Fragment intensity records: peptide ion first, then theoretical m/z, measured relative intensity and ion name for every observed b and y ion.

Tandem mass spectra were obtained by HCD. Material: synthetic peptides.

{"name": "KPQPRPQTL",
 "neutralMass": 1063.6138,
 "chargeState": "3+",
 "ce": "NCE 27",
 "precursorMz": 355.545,
 "msms": [[132.102,604,"y(1)"],[226.155,340,"b(2)"],[233.150,250,"y(2)"],[304.187,346,"b(5) 2+"],[352.714,166,"b(6) 2+"],[354.214,152,"b(3)"],[416.743,1000,"b(7) 2+"],[458.261,293,"y(4)"],[467.267,459,"b(8) 2+"]]}

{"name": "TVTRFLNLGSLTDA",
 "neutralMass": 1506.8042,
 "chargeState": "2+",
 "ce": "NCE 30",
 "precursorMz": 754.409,
 "msms": [[201.123,328,"b(2)"],[205.082,458,"y(2)"],[302.171,146,"b(3)"],[306.130,665,"y(3)"],[416.737,68,"b(7) 2+"],[419.214,117,"y(4)"],[458.272,185,"b(4)"],[473.279,149,"b(8) 2+"],[501.790,121,"b(9) 2+"],[506.246,39,"y(5)"],[545.306,225,"b(10) 2+"],[563.267,96,"y(6)"],[605.341,152,"b(5)"],[652.372,336,"b(12) 2+"],[676.351,91,"y(7)"],[718.425,540,"b(6)"],[832.468,695,"b(7)"],[945.552,648,"b(8)"],[1002.573,585,"b(9)"],[1089.605,1000,"b(10)"],[1202.689,691,"b(11)"],[1303.737,183,"b(12)"],[1307.695,156,"y(12)"]]}

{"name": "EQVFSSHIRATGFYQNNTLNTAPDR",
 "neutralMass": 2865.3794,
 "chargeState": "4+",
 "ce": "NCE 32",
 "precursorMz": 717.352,
 "msms": [[175.119,218,"y(1)"],[194.103,31,"y(3) 2+"],[258.108,271,"b(2)"],[357.177,81,"b(3)"],[387.199,373,"y(3)"],[458.236,309,"y(4)"],[559.283,363,"y(5)"],[657.333,87,"b(12) 2+"],[673.326,1000,"y(6)"],[694.333,18,"b(18) 3+"],[730.868,112,"b(13) 2+"],[777.371,29,"y(13) 2+"],[786.410,376,"y(7)"],[788.388,29,"y(21) 3+"],[812.399,155,"b(14) 2+"],[815.368,18,"b(7)"],[870.433,35,"y(23) 3+"],[876.429,113,"b(15) 2+"],[887.458,174,"y(8)"],[928.452,17,"b(8)"],[933.450,104,"b(16) 2+"],[990.472,68,"b(17) 2+"],[1001.501,81,"y(9)"],[1040.995,26,"b(18) 2+"],[1097.537,21,"b(19) 2+"],[1115.544,50,"y(10)"],[1138.562,16,"y(20) 2+"],[1240.601,19,"b(22) 2+"],[1460.728,27,"b(13)"]]}

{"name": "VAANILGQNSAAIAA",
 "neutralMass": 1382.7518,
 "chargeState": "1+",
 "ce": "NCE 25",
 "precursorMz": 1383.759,
 "msms": [[469.277,130,"b(5)"],[582.361,152,"b(6)"],[767.441,285,"b(8)"],[802.405,109,"y(9)"],[881.484,205,"b(9)"],[915.489,127,"y(10)"],[968.516,322,"b(10)"],[1039.553,379,"b(11)"],[1110.590,1000,"b(12)"],[1223.674,779,"b(13)"],[1294.711,241,"b(14)"]]}

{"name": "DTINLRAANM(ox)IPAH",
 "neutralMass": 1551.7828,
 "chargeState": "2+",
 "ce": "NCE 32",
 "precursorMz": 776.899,
 "msms": [[156.077,900,"y(1)"],[217.082,31,"b(2)"],[227.114,110,"y(2)"],[324.167,1000,"y(3)"],[330.166,12,"b(3)"],[437.251,43,"y(4)"],[444.209,17,"b(4)"],[485.259,68,"b(9) 2+"],[557.293,9,"b(5)"],[558.777,135,"b(10) 2+"],[584.286,13,"y(5)"],[615.319,6,"b(11) 2+"],[663.845,7,"b(12) 2+"],[668.861,6,"y(12) 2+"],[698.329,12,"y(6)"],[713.394,26,"b(6)"],[719.385,48,"y(13) 2+"],[784.431,10,"b(7)"],[840.403,14,"y(8)"],[855.468,35,"b(8)"],[969.511,65,"b(9)"],[996.504,7,"y(9)"],[1116.547,98,"b(10)"],[1223.631,7,"y(11)"],[1229.631,218,"b(11)"],[1397.721,50,"b(13)"]]}

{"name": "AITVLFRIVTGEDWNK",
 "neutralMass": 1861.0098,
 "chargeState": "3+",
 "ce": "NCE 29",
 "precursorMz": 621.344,
 "msms": [[147.113,88,"y(1)"],[185.128,166,"b(2)"],[261.156,74,"y(2)"],[286.176,87,"b(3)"],[447.235,75,"y(3)"],[562.262,23,"y(4)"],[609.317,28,"y(10) 2+"],[682.852,184,"y(11) 2+"],[739.394,480,"y(12) 2+"],[748.326,31,"y(6)"],[788.928,242,"y(13) 2+"],[801.438,45,"b(14) 2+"],[839.452,1000,"y(14) 2+"],[849.374,135,"y(7)"],[895.994,22,"y(15) 2+"],[914.582,33,"b(8)"]]}

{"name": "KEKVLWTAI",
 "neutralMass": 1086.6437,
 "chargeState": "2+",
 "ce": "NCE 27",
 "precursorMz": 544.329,
 "msms": [[132.102,519,"y(1)"],[203.139,1000,"y(2)"],[258.145,59,"b(2)"],[304.187,331,"y(3)"],[386.240,125,"b(3)"],[392.739,88,"b(6) 2+"],[443.263,372,"b(7) 2+"],[478.782,974,"b(8) 2+"],[480.282,25,"y(8) 2+"],[485.308,217,"b(4)"],[490.266,172,"y(4)"],[598.392,422,"b(5)"],[603.350,59,"y(5)"],[784.472,643,"b(6)"],[830.513,171,"y(7)"],[885.519,822,"b(7)"],[956.556,506,"b(8)"],[959.556,232,"y(8)"]]}

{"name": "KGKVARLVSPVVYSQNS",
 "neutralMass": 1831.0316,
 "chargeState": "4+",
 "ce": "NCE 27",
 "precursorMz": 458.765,
 "msms": [[106.050,67,"y(1)"],[186.124,4,"b(2)"],[220.093,37,"y(2)"],[313.875,29,"b(9) 3+"],[346.226,264,"b(10) 3+"],[348.151,22,"y(3)"],[379.249,12,"b(11) 3+"],[412.271,11,"b(12) 3+"],[413.287,6,"b(4)"],[426.793,26,"b(8) 2+"],[435.183,33,"y(4)"],[466.626,11,"b(13) 3+"],[470.309,531,"b(9) 2+"],[495.636,25,"b(14) 3+"],[518.835,124,"b(10) 2+"],[538.323,4,"b(15) 3+"],[568.369,1000,"b(11) 2+"],[576.337,7,"b(16) 3+"],[598.247,47,"y(5)"],[617.903,443,"b(12) 2+"],[697.315,27,"y(6)"],[699.435,79,"b(13) 2+"],[742.951,27,"b(14) 2+"],[806.980,14,"b(15) 2+"],[852.578,7,"b(8)"],[939.610,4,"b(9)"],[1135.731,7,"b(11)"],[1234.799,2,"b(12)"]]}

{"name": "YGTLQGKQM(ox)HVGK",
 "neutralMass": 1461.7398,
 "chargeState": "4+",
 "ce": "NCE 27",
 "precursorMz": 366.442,
 "msms": [[147.113,132,"y(1)"],[204.134,553,"y(2)"],[221.092,116,"b(2)"],[303.203,279,"y(3)"],[322.140,78,"b(3)"],[381.210,271,"y(10) 3+"],[414.892,96,"y(11) 3+"],[422.229,230,"y(7) 2+"],[433.899,193,"y(12) 3+"],[440.262,172,"y(4)"],[450.740,1000,"y(8) 2+"],[514.769,751,"y(9) 2+"],[571.311,800,"y(10) 2+"],[587.297,79,"y(5)"],[715.356,139,"y(6)"],[900.472,188,"y(8)"]]}

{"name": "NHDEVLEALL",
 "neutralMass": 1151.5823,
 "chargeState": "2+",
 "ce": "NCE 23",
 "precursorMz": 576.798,
 "msms": [[132.102,269,"y(1)"],[245.186,249,"y(2)"],[419.190,163,"b(7) 2+"],[454.709,519,"b(8) 2+"],[511.251,115,"b(9) 2+"],[708.331,100,"b(6)"],[837.374,148,"b(7)"],[908.411,1000,"b(8)"],[1021.495,126,"b(9)"]]}

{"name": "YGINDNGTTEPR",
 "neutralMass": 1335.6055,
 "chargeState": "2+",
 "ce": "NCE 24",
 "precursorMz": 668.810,
 "msms": [[175.119,23,"y(1)"],[221.092,213,"b(2)"],[272.172,730,"y(2)"],[334.176,163,"b(3)"],[401.214,162,"y(3)"],[448.219,96,"b(4)"],[502.226,103,"y(9) 2+"],[502.262,167,"y(4)"],[558.768,242,"y(10) 2+"],[563.246,137,"b(5)"],[587.278,123,"y(11) 2+"],[603.310,124,"y(5)"],[660.331,205,"y(6)"],[677.289,35,"b(6)"],[734.310,12,"b(7)"],[774.374,363,"y(7)"],[835.358,12,"b(8)"],[889.401,365,"y(8)"],[936.406,15,"b(9)"],[1003.444,1000,"y(9)"],[1065.448,106,"b(10)"],[1116.528,68,"y(10)"],[1173.549,117,"y(11)"]]}

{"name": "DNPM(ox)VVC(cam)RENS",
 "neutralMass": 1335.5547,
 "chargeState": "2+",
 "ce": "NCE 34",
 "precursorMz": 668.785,
 "msms": [[106.050,11,"y(1)"],[220.093,26,"y(2)"],[230.077,142,"b(2)"],[327.130,48,"b(3)"],[349.135,5,"y(3)"],[382.671,3,"y(6) 2+"],[474.165,71,"b(4)"],[505.237,104,"y(4)"],[505.723,24,"y(8) 2+"],[554.250,1000,"y(9) 2+"],[559.242,6,"b(9) 2+"],[573.234,42,"b(5)"],[611.271,4,"y(10) 2+"],[616.263,5,"b(10) 2+"],[665.267,308,"y(5)"],[672.302,14,"b(6)"],[764.336,443,"y(6)"],[863.404,381,"y(7)"],[988.434,6,"b(8)"],[1010.439,89,"y(8)"],[1107.492,59,"y(9)"],[1117.476,9,"b(9)"]]}

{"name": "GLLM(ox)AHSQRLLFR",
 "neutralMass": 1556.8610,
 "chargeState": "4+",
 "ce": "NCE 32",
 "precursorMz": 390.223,
 "msms": [[171.113,79,"b(2)"],[175.119,145,"y(1)"],[322.187,39,"y(2)"],[352.732,9,"y(5) 2+"],[352.874,158,"y(8) 3+"],[376.553,65,"y(9) 3+"],[416.761,54,"y(6) 2+"],[425.564,87,"y(10) 3+"],[435.271,46,"y(3)"],[460.277,363,"y(7) 2+"],[463.259,115,"y(11) 3+"],[528.807,408,"y(8) 2+"],[548.355,57,"y(4)"],[564.325,1000,"y(9) 2+"],[637.843,188,"y(10) 2+"],[919.547,7,"y(7)"]]}